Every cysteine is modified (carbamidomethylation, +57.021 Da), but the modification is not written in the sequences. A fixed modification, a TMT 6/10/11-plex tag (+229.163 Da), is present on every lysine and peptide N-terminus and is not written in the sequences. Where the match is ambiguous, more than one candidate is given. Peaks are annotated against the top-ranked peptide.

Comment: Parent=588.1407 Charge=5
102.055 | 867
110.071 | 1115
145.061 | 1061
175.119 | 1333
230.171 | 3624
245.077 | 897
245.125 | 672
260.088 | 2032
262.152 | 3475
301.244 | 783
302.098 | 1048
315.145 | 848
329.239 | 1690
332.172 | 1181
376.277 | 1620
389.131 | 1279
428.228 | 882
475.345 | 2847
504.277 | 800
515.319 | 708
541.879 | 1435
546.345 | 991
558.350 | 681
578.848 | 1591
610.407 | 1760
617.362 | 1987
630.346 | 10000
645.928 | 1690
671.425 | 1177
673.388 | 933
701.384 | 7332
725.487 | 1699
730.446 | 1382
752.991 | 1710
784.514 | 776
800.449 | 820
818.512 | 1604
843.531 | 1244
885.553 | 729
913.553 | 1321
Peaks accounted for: 376.277 -> y1; 475.345 -> y2; 725.487 -> y4; 541.879 -> y5^2; 610.407 -> y6^2; 645.928 -> y7^2; 752.991 -> y9^2; 818.512 -> y10^2; 329.239 -> b1; 515.319 -> b2; 630.346 -> b3; 701.384 -> b4; 800.449 -> b5; 301.244 -> a1; 673.388 -> a4; 145.061 -> int(SG); 245.077 -> int(DE); 260.088 -> int(SGD); 302.098 -> int(GDE); 389.131 -> int(SGDE); 102.055 -> immonium E; 110.071 -> immonium H; 230.171 -> cleaved tag
Proposed sequence: VWDAVSGDELMTLAHKHIVK (confident)
Chemical formula: C125[13C]12H221N30[15N]3O35S
Theoretical neutral mass: 2935.6562 Da
Organism: Mus musculus
Neutral mass: 2935.667 Da

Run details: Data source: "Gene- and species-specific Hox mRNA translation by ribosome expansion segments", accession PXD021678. The origin of the sample is Mus musculus. The study asks how a stem-loop in the 5' UTR of mouse Hoxa9 mRNA recruits ribosomes through rRNA expansion segment ES9S. RNA-protein complexes were pulled down with 4xS1m-aptamer fusion RNAs (Hoxa9 elements P3 and P4 in C3H/10T1/2 cell lysate; Hoxa9 IRES180 and an unrelated viral IRES in E11.5 embryo lysate) against an aptamer-only control, and quantified by TMT 6plex. The sample: strain: C3H/10T1/2; material: cell lysate; extract: 4xS1m aptamer RNA pulldown, RNase A eluate. Proteolytic enzyme: trypsin. The instrument was LTQ Orbitrap Elite, and the fragmentation method was HCD.